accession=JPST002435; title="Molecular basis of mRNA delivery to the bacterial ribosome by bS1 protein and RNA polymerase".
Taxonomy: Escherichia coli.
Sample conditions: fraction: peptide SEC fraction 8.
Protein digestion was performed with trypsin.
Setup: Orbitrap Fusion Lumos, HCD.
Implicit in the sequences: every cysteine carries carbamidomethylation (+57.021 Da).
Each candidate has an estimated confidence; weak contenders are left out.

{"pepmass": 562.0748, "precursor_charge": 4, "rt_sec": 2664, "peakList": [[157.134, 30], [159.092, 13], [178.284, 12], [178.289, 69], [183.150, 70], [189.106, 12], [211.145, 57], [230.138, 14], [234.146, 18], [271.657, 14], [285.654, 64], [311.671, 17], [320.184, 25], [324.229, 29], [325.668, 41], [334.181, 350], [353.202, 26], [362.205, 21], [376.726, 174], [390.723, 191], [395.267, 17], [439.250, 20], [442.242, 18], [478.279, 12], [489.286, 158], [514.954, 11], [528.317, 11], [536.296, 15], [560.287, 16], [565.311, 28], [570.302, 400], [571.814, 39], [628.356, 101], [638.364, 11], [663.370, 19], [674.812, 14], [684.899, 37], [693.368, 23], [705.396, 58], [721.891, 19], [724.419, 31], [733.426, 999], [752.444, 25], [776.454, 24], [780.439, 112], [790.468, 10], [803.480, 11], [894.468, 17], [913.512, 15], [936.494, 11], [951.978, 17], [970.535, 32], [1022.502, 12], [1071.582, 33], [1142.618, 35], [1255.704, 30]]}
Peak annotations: {"234.146": "y2", "362.205": "y4", "663.370": "y7", "776.454": "y8", "913.512": "y9", "970.535": "y10", "1071.582": "y11", "536.296": "y11^2", "1142.618": "y12", "571.814": "y12^2", "1255.704": "y13", "628.356": "y13^2", "684.899": "y14^2", "733.426": "y15^2", "489.286": "y15^3", "442.242": "b4", "570.302": "b5", "285.654": "b5^2", "334.181": "b6^2", "780.439": "b7", "390.723": "b7^2", "439.250": "b8^2", "724.419": "y15-H2O^2", "325.668": "b6-NH3^2", "752.444": "a7", "183.150": "int PL-CO", "211.145": "int PL", "324.229": "int LPI", "395.267": "int PIIA"}
ID: LRGDQPLPIIATGHLTTVGASK - very high, 99%
Modified residues: none
Monoisotopic mass: 2244.2590 Da
Bonds covered: 14 of 21
Protein: Nuclease SbcCD subunit D (sbcD, P0AG77)
Protein positions: 171-192